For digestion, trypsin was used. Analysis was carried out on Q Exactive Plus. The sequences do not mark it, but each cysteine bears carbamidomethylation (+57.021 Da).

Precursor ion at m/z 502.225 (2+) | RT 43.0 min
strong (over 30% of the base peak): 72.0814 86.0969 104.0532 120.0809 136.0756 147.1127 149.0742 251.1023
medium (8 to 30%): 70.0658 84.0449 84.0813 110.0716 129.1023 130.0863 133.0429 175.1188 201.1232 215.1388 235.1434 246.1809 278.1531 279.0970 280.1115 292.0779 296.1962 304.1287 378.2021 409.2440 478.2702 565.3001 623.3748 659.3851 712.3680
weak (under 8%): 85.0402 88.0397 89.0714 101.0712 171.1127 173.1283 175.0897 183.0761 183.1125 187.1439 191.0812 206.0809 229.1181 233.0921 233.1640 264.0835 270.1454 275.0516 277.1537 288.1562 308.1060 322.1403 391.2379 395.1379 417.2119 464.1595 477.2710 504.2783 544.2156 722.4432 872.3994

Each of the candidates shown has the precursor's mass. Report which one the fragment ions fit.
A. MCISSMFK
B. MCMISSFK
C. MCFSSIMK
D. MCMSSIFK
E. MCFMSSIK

C, that is, MCFSSIMK. b and y ions matched to peaks: 4 for A, 4 for B, 8 for C, 4 for D and 5 for E.

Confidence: confident
Ions assigned:
* 147.1127 = y1
* 278.1531 = y2
* 391.2379 = y3
* 478.2702 = y4
* 565.3001 = y5
* 712.3680 = y6
* 872.3994 = y7
* 292.0779 = b2
* 129.1023 = y1-H2O
* 130.0863 = y1-NH3
* 264.0835 = a2
* 270.1454 = internal-SSI-H2O
* 288.1562 = internal-SSI
* 304.1287 = internal-FSS-H2O
* 322.1403 = internal-FSS
* 395.1379 = internal-CFS
* 84.0813 = imm K-NH3
* 86.0969 = imm L/I
* 104.0532 = imm M
* 120.0809 = imm F
* 133.0429 = imm C(cam)